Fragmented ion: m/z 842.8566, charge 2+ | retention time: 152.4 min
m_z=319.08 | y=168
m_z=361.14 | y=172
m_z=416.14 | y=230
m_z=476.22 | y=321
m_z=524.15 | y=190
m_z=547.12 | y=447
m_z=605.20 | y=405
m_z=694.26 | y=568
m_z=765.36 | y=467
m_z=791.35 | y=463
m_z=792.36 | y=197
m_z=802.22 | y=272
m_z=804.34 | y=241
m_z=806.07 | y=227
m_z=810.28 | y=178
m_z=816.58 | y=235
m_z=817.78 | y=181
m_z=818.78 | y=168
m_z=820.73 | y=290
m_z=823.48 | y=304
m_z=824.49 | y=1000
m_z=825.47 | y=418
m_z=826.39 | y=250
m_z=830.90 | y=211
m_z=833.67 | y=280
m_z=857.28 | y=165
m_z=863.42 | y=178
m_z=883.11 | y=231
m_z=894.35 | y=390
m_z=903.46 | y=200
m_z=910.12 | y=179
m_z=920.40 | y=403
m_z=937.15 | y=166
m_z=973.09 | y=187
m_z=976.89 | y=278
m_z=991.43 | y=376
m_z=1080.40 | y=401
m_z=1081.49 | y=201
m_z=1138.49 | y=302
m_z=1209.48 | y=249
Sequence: [Acetyl]-MELMFAEWEDGER
ID confidence: high
Chemical formula: C73H105N17O25S2 | Bonds covered: 8 of 12 | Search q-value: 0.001 | Source protein: Zinc finger SWIM domain-containing protein 8 (ZSWIM8, A7E2V4)
Identified fragments:
- 694.26: b5
- 765.36: b6
- 791.35: y6
- 547.12: b4
- 605.20: y5
- 920.40: y7
- 1080.40: b8
- 894.35: b7
- 991.43: y8
- 476.22: y4
- 1138.49: y9
- 833.67: prec-H2O²⁺
- 1209.48: b9
- 416.14: b3
- 1081.49: b8 iso1
- 792.36: y6 iso1
- 361.14: y3

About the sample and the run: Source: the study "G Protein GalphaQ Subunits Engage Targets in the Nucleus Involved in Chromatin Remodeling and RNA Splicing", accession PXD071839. The sample was obtained from Homo sapiens. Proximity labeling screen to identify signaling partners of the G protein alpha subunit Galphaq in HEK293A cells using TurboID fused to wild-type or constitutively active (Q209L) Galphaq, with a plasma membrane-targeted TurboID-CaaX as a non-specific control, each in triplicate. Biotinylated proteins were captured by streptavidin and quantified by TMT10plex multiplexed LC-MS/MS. Recorded for this sample: strain: HEK293A; material: cells; extract: streptavidin pulldown of biotinylated proteins; multiplexed conditions: Galphaq(Q209L)-TurboID, Galphaq(wild type)-TurboID, TurboID-CaaX control. Protease for the digest: trypsin. The mass spectrometer used was Orbitrap Fusion, with CID as the fragmentation method. MS2 resolution: low (0.5 m/z tolerance).